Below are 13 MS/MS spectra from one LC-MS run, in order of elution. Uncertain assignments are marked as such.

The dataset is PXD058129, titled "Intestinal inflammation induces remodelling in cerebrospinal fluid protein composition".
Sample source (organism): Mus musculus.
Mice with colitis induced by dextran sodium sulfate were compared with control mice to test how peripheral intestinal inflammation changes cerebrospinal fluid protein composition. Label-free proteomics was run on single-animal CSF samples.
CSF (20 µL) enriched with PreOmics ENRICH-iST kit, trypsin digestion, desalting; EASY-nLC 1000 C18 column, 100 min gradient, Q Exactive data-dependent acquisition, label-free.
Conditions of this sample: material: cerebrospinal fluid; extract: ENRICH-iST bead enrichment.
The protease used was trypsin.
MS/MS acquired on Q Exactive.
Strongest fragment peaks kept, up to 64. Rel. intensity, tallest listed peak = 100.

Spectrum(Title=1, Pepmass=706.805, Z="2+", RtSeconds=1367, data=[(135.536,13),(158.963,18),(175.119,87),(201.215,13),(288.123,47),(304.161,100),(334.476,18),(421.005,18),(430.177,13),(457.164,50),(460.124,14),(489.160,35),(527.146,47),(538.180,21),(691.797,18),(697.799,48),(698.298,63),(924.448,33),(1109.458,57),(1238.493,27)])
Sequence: no peptide assigned

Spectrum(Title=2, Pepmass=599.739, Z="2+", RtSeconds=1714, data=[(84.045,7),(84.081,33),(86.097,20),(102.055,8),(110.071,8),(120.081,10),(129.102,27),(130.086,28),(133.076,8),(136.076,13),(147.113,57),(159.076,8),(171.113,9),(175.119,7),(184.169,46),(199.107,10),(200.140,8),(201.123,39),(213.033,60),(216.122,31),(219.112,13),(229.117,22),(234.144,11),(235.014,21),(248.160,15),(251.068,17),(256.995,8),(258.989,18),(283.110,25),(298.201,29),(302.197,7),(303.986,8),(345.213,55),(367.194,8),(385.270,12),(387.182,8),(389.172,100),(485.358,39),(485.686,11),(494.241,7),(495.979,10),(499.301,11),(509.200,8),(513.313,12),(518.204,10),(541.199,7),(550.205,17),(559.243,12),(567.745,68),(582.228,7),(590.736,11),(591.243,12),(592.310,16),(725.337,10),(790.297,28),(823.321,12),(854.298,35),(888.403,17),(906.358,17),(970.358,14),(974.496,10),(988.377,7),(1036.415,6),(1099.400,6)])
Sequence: VEM[+15.9949]SDMSFSK with a sodium ion in place of a proton (+21.982 Da) (unlocalised)
Estimated probability: 90%
Labelled peaks:
  147.113 y1
  234.144 y2
  823.321 y7
  970.358 y8
  485.686 y8^2
  1099.400 y9
  550.205 y9^2
  229.117 b2
  129.102 y1-H2O
  130.086 y1-NH3
  906.358 y8-CH4SO
  518.204 y9-CH4SO^2
  541.199 y9-H2O^2
  201.123 a2
  590.736 p-H2O^2
  84.045 Imm-E-H2O
  84.081 Imm-K-NH3
  102.055 Imm-E
  120.081 Imm-F
  591.243 p-H2O^2 M+1

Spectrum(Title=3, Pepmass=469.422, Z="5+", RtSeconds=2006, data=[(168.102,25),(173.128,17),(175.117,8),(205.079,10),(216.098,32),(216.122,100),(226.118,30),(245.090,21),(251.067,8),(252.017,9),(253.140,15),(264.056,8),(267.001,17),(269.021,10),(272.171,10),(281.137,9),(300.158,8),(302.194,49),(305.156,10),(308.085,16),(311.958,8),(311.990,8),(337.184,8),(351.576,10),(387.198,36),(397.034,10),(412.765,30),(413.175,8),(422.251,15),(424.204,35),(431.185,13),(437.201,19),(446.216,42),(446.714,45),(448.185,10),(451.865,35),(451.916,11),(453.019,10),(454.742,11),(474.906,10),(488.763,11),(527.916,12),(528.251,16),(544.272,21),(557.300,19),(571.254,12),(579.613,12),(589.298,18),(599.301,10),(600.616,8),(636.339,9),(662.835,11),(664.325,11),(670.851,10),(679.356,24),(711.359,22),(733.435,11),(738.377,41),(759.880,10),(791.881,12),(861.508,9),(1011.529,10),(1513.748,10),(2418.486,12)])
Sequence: SQTNLTDC[+57.0215]PFHDQPHLM[+15.9949]RK via the M+2 peak
Estimated probability: 90%
PTMs: carbamidomethylation on C8 and oxidation on M17
Labelled peaks:
  589.298 y9^2
  662.835 y10^2
  711.359 y11^2
  527.916 y12^3
  216.098 b2
  431.185 b4
  544.272 b5
  861.508 y7-CH4SO
  454.742 y7-NH3^2
  557.300 y9-CH4SO^2
  679.356 y11-CH4SO^2
  413.175 b4-H2O
  528.251 y12^3 M+1

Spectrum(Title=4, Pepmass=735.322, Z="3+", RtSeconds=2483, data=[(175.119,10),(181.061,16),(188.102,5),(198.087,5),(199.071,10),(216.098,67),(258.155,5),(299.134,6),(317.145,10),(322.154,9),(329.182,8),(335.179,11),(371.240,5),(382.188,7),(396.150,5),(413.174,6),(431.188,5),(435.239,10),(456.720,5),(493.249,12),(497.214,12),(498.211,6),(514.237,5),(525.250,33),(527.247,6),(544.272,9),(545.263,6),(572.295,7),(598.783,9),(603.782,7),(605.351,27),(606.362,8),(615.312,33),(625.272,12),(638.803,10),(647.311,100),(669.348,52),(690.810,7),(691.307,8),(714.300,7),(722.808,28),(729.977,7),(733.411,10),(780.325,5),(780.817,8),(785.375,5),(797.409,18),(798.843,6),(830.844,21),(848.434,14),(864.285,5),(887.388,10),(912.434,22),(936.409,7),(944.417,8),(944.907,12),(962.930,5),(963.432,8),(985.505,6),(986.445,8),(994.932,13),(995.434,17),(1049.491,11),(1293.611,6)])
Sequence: SQTNLTDC[+47.9847]PFHDQPHLM[+15.9949]R
Estimated probability: 90%
PTMs: trioxidation on C8 and oxidation on M17
Labelled peaks:
  175.119 y1
  322.154 y2
  435.239 y3
  572.295 y4
  669.348 y5
  335.179 y5^2
  797.409 y6
  912.434 y7
  456.720 y7^2
  1049.491 y8
  525.250 y8^2
  598.783 y9^2
  1293.611 y10
  647.311 y10^2
  722.808 y11^2
  780.325 y12^2
  830.844 y13^2
  887.388 y14^2
  944.417 y15^2
  994.932 y16^2
  216.098 b2
  317.145 b3
  431.188 b4
  544.272 b5
  258.155 y2-CH4SO
  371.240 y3-CH4SO
  605.351 y5-CH4SO
  733.411 y6-CH4SO
  848.434 y7-CH4SO
  493.249 y8-CH4SO^2
  615.312 y10-CH4SO^2
  638.803 y10-NH3^2
  690.810 y11-CH4SO^2
  714.300 y11-NH3^2
  798.843 y13-CH4SO^2
  962.930 y16-CH4SO^2
  198.087 b2-H2O
  199.071 b2-NH3
  299.134 b3-H2O
  413.174 b4-H2O
  527.247 b5-NH3
  188.102 a2
  329.182 internal TNL
  382.188 internal PFH
  497.214 internal PFHD
  625.272 internal PFHDQ
  691.307 y11-CH4SO^2 M+1
  963.432 y16-CH4SO^2 M+1
  995.434 y16^2 M+1

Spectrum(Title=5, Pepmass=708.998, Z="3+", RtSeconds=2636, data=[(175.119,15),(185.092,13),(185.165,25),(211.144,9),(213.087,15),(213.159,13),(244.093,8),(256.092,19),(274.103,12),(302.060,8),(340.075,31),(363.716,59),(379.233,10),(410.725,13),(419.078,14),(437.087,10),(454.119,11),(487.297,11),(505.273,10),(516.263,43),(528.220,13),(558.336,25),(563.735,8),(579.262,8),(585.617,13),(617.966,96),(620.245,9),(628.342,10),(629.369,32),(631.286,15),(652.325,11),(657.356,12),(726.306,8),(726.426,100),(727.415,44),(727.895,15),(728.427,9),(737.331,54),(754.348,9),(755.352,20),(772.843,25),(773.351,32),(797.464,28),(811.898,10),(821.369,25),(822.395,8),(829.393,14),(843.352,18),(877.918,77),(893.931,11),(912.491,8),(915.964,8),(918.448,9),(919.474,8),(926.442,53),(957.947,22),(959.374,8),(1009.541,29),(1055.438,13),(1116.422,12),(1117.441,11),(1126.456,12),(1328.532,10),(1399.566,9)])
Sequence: ASDPPLAPDDDPDAPAAQLAR + a sodium ion in place of a proton (+21.982 Da) (site open)
Estimated probability: 90%
Labelled peaks:
  175.119 y1
  487.297 y4
  558.336 y5
  629.369 y6
  726.426 y7
  363.716 y7^2
  797.464 y8
  912.491 y9
  1009.541 y10
  505.273 y10^2
  631.286 y12^2
  737.331 y14^2
  772.843 y15^2
  829.393 y16^2
  877.918 y17^2
  926.442 y18^2
  617.966 y18^3
  274.103 b3
  652.325 b7
  1328.532 b13
  1399.566 b14
  256.092 b3-H2O
  185.092 internal DP-CO
  211.144 internal PL
  213.087 internal DP
  379.233 internal PPLA
  773.351 y15^2 M+1

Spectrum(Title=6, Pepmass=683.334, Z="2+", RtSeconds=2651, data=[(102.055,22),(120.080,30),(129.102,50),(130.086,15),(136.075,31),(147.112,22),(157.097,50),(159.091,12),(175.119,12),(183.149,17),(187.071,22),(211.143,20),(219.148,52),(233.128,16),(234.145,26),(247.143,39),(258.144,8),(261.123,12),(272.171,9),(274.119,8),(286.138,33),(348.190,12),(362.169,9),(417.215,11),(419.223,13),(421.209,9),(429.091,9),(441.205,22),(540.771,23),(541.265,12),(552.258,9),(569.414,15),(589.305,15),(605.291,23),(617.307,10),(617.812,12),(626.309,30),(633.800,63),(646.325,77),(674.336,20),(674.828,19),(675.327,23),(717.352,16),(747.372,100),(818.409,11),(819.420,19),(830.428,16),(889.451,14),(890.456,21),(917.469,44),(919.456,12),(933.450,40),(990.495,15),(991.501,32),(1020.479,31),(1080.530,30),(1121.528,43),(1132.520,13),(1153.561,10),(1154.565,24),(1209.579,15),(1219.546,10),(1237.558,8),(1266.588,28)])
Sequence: no confident match

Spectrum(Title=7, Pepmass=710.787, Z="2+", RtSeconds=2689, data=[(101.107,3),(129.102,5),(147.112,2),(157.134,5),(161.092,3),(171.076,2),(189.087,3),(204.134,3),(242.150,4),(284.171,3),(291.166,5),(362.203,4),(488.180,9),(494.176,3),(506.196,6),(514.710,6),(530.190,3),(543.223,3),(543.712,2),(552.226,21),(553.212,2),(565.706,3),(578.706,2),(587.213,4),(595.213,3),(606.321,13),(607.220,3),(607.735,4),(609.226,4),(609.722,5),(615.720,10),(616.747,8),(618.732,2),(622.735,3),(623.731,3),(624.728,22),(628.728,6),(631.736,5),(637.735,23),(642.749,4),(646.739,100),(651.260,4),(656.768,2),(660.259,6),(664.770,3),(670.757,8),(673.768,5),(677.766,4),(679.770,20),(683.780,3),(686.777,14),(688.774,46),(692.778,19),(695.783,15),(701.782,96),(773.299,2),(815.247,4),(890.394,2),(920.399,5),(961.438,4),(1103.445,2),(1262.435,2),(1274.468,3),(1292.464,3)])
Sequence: TSEGSWEPFASGK with a calcium ion in place of two protons (+37.947 Da); the site is not settled
Estimated probability: 90%
Labelled peaks:
  147.112 y1
  204.134 y2
  291.166 y3
  362.203 y4
  606.321 y6
  773.299 y7
  1103.445 y10
  552.226 y10^2
  616.747 y11^2
  660.259 y12^2
  189.087 b2
  815.247 b7
  1274.468 b12
  129.102 y1-H2O
  514.710 y9-H2O^2
  543.223 y10-H2O^2
  543.712 y10-NH3^2
  607.735 y11-H2O^2
  651.260 y12-H2O^2
  171.076 b2-H2O
  161.092 a2
  701.782 p-H2O^2
  101.107 Imm-K

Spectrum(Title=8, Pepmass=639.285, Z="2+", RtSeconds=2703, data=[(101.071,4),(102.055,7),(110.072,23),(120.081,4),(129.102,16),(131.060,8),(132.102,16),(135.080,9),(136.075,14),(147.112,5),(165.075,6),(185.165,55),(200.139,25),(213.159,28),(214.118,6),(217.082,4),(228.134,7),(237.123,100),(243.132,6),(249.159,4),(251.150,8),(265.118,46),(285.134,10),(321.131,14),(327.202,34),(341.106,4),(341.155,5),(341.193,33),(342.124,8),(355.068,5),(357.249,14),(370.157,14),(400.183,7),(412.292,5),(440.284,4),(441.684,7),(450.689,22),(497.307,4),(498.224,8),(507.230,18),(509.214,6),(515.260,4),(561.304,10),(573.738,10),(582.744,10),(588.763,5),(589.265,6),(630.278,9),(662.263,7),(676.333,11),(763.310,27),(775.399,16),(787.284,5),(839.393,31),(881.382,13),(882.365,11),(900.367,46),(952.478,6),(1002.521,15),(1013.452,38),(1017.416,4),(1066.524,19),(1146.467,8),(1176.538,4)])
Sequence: none found

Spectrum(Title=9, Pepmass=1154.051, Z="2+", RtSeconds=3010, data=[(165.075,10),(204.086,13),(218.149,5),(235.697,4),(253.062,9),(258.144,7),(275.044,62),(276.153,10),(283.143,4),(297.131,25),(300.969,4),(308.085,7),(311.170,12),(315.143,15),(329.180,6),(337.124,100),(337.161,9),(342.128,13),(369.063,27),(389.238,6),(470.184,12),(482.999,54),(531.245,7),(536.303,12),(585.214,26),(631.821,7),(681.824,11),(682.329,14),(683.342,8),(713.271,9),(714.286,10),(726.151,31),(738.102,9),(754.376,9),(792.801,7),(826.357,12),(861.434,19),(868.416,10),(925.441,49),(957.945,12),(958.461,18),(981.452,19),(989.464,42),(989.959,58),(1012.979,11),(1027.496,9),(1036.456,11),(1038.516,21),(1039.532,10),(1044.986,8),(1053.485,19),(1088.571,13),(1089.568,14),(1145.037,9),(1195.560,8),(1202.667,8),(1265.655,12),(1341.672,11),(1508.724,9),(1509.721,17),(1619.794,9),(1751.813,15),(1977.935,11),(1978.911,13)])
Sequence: LSQPEDQDQINIGNAM[+15.9949]FIEK via the M+1 peak
Estimated probability: 99%
PTMs: oxidation on M16
Labelled peaks:
  276.153 y2
  389.238 y3
  536.303 y4
  683.342 y5
  754.376 y6
  868.416 y7
  925.441 y8
  1038.516 y9
  1265.655 y11
  1508.724 y13
  1751.813 y15
  1977.935 y17
  989.464 y17^2
  1053.485 y18^2
  329.180 b3
  258.144 y2-H2O
  1088.571 y10-CH4SO
  1044.986 y18-NH3^2
  311.170 b3-H2O
  1145.037 p-NH3^2
  342.128 internal PED
  470.184 internal QPED
  585.214 internal PEDQD
  713.271 internal PEDQDQ
  989.959 y17^2 M+1
  1089.568 y10-CH4SO M+1
  1509.721 y13 M+1

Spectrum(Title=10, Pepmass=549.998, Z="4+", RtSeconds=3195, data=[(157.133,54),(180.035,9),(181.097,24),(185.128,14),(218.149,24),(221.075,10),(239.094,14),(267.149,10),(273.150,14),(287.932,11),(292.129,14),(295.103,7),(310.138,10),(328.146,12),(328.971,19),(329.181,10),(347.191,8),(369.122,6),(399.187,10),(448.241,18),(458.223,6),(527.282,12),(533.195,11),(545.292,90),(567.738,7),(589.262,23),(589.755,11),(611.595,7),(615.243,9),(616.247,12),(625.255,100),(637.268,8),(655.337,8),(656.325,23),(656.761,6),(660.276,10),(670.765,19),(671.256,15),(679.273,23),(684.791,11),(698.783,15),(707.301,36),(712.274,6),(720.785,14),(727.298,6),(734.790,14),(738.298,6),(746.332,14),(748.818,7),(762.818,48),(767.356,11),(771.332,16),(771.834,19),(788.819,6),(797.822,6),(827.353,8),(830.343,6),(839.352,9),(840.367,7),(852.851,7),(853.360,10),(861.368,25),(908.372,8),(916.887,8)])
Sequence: ALYQTEAFTADFQQPTEAK with a calcium ion in place of two protons (+37.947 Da) (unlocalised)
Estimated probability: 40%
Also possible: none of these, probability 60%
Labelled peaks:
  218.149 y2
  347.191 y3
  448.241 y4
  545.292 y5
  273.150 y5^2
  637.268 y11^2
  861.368 y15^2
  185.128 b2
  329.181 y3-H2O
  527.282 y5-H2O
  655.337 y6-H2O
  656.325 y6-NH3
  852.851 y15-NH3^2
  916.887 y16-NH3^2
  157.133 a2
  399.187 internal PTEA
  853.360 y15-NH3^2 M+1

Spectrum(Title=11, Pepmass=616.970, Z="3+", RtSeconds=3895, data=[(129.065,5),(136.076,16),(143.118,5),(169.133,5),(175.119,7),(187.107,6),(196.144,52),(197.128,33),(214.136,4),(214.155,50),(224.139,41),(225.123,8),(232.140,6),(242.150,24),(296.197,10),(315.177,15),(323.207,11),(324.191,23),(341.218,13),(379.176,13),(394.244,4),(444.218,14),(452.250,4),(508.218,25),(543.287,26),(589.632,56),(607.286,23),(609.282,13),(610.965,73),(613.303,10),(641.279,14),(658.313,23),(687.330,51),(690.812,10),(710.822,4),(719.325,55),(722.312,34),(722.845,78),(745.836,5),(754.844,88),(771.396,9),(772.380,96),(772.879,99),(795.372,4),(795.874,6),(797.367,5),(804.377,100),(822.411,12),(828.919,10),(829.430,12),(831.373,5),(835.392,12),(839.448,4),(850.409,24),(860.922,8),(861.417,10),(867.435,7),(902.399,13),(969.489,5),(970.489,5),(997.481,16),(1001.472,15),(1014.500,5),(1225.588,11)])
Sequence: not identified

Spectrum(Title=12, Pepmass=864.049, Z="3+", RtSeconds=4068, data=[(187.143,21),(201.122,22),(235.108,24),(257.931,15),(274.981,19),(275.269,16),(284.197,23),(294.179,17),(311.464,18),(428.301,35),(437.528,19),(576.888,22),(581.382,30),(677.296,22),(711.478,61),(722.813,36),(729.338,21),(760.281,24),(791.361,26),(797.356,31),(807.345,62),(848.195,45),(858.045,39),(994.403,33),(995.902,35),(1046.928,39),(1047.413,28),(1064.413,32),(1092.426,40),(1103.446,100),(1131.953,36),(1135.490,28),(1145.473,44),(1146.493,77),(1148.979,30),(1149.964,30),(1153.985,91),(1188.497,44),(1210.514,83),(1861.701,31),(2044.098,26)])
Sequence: AVLTSQETLFGGSDC[+57.0215]TGNFC[+57.0215]LFK, carrying a potassium ion in place of a proton (+37.956 Da) at an undetermined site
Estimated probability: 40%
Also possible: none of these, probability 60%
Labelled peaks:
  294.179 y2
  1146.493 y9
  995.902 y17^2
  1103.446 y19^2
  1153.985 y20^2
  1210.514 y21^2
  807.345 y21^3
  284.197 b3
  1145.473 y20-NH3^2
  858.045 p-H2O^3

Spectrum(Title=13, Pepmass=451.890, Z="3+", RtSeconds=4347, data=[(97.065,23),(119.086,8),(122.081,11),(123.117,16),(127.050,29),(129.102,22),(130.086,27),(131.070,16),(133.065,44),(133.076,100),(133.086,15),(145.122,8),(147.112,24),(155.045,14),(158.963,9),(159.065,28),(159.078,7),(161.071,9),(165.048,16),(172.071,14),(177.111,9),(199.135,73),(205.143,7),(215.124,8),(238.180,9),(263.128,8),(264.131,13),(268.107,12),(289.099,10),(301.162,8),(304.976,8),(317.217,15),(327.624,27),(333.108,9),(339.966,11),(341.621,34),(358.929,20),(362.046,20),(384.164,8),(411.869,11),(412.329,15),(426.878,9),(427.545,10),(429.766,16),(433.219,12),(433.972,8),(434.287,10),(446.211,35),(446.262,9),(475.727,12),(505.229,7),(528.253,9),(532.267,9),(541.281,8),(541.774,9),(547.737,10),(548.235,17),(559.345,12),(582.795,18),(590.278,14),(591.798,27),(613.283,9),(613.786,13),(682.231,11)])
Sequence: GNTLEEILEGLK with a calcium ion in place of two protons (+37.947 Da) (unlocalised)
Estimated probability: 90%
Labelled peaks:
  147.112 y1
  317.217 y3
  446.262 y4
  559.345 y5
  541.281 y9^2
  591.798 y10^2
  172.071 b2
  682.231 b6
  129.102 y1-H2O
  130.086 y1-NH3
  215.124 y4-NH3^2
  475.727 y8-H2O^2
  532.267 y9-H2O^2
  582.795 y10-H2O^2
  155.045 b2-NH3
  446.211 p-NH3^3